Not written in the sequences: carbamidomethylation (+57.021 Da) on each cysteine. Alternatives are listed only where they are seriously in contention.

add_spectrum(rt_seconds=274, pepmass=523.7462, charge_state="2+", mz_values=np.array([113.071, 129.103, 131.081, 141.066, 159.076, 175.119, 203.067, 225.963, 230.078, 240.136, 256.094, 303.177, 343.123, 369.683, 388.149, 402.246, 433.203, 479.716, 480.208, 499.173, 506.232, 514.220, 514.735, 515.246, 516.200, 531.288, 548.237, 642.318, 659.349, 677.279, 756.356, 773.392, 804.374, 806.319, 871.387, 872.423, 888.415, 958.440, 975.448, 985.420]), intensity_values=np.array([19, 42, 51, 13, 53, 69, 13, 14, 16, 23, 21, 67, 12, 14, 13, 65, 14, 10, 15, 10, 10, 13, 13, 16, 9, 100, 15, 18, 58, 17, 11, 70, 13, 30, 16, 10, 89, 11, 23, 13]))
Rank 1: ASDNQEVQR
Estimated probability: 0.99
Formula: C40H67N15O18
Error: -1.0 ppm
Explained intensity: 73%
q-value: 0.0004
Cleavage: one end was not made by the enzyme
Order taken from the database: none
Fragment annotation:
a2	131.08
b2-H2O	141.07
b2	159.08
y1	175.12
internal-SD	203.07
internal-DN	230.08
b3-H2O	256.09
y2	303.18
b4	388.15
y3	402.25
y8-NH3++	479.72
b5-NH3	499.17
prec-H2O++	514.74
b5	516.20
y4	531.29
y5-NH3	642.32
y5	659.35
y6-NH3	756.36
y6	773.39
y7-NH3	871.39
y7	888.42
y8	975.45

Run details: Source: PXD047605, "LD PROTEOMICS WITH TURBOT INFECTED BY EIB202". Biological source: Scophthalmus maximus. Liver homogenised in sucrose buffer, lipid droplets purified by ultracentrifugation and washing, proteins extracted; 4D label-free LC-MS/MS on Q Exactive HF. Conditions of this sample: material: liver lipid droplets; time: 48 hours post-injection; treatment: PBS injection (control). Cleavage enzyme: trypsin. Acquired on Q Exactive HF with HCD.